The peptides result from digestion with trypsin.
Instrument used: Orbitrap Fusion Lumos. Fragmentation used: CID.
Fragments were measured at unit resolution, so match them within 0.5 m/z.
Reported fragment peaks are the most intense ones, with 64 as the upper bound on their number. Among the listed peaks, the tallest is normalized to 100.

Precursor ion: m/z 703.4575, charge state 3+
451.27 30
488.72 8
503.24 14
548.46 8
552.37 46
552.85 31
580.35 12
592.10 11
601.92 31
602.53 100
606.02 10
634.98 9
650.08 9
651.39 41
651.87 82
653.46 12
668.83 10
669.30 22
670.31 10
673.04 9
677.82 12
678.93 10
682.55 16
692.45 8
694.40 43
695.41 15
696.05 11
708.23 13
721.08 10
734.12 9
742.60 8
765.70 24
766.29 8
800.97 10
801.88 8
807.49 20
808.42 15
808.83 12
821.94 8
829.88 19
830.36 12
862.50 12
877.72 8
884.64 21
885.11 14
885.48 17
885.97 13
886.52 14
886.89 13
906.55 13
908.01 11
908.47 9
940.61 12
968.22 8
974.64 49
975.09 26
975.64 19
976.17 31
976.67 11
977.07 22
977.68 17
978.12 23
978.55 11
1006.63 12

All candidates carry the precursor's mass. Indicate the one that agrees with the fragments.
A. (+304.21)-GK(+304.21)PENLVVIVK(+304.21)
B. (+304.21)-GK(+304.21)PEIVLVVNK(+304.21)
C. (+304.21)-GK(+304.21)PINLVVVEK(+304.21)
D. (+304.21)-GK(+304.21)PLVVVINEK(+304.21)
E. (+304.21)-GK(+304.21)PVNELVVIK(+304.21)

Option: D; peptide: (+304.21)-GK(+304.21)PLVVVINEK(+304.21). Counting the matched b and y ions gives 3 for A, 5 for B, 6 for C, 12 for D and 4 for E.

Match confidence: very strong
Fragment annotation:
651.87 → b7++
552.37 → b5++
694.40 → y3
601.92 → b6++
451.27 → y1
807.49 → y4
695.41 → y3 M+1
503.24 → y6++ or b4++
708.23 → b8++
906.55 → y5
580.35 → y2